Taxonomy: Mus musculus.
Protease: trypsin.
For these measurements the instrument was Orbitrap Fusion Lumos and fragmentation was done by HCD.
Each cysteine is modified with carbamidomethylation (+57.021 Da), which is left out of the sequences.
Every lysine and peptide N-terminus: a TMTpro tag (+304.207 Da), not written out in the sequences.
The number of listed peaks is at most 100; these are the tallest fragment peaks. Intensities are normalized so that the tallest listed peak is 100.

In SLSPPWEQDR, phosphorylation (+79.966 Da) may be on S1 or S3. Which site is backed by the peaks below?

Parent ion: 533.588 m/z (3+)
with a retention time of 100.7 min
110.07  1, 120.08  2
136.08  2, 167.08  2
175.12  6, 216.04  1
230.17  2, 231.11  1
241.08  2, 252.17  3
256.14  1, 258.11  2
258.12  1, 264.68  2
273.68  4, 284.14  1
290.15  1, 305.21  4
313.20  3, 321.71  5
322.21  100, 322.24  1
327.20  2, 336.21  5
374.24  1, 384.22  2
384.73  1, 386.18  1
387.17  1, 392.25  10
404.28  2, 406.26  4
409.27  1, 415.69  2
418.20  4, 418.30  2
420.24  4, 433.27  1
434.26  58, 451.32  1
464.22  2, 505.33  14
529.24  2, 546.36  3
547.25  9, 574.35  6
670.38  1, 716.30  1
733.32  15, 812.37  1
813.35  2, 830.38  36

The peptide is SLS(+79.97)PPWEQDR, with the modification on S3. The ions b1 at 392.25 and b2 at 505.33 fit S3 and not S1.

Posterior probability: 0.99
Marked peaks: y6 830.38 | y5 733.32 | b2 505.33 | b1 392.25 | y4 547.25 | y1 175.12 | b3-H3PO4 574.35 | y3 418.20 | cleaved tag 305.21 | y6++ 415.69 | y6-NH3 813.35 | y7++ 464.22 | y4-H2O 529.24 | y6-H2O 812.37 | y2 290.15 | y5-NH3 716.30